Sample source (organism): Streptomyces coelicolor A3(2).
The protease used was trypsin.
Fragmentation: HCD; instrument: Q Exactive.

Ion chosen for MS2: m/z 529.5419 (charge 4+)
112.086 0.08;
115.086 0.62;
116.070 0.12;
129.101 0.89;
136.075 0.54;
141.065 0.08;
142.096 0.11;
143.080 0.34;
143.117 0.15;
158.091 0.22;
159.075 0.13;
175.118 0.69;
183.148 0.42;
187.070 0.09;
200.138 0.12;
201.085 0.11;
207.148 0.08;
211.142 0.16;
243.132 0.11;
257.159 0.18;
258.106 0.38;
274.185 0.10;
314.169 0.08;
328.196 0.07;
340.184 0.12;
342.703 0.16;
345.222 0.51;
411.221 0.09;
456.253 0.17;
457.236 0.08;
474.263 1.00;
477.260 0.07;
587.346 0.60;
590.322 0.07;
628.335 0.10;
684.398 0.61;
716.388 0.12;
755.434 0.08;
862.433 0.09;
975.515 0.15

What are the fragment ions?
112.086 immonium R-NH3, 115.086 a2, 136.075 immonium Y, 143.080 b2, 158.091 y1-NH3, 159.075 AD-CO internal, 175.118 y1, 183.148 PL-CO internal, 187.070 AD internal, 200.138 AK internal, 201.085 EA internal, 211.142 PL internal, 243.132 LE internal, 257.159 y2-NH3, 258.106 b3, 274.185 y2, 314.169 LEA internal, 328.196 y3-NH3, 340.184 PLE internal, 342.703 y6++, 345.222 y3, 411.221 APLE internal, 456.253 y4-H2O, 457.236 b5, 474.263 y4, 587.346 y5, 590.322 b11-H2O++, 684.398 y6, 755.434 y7

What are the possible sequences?
AADAKIDRDKLYAPLEAVR
How sure: 99%

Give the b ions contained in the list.
b2, b3 and b5.

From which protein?
Large ribosomal subunit protein uL1 (rplA, P48950), residues 10 to 28.

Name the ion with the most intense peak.
The annotation at m/z 474.263 is y4, which stands for the last 4 residues (EAVR), charge 1+.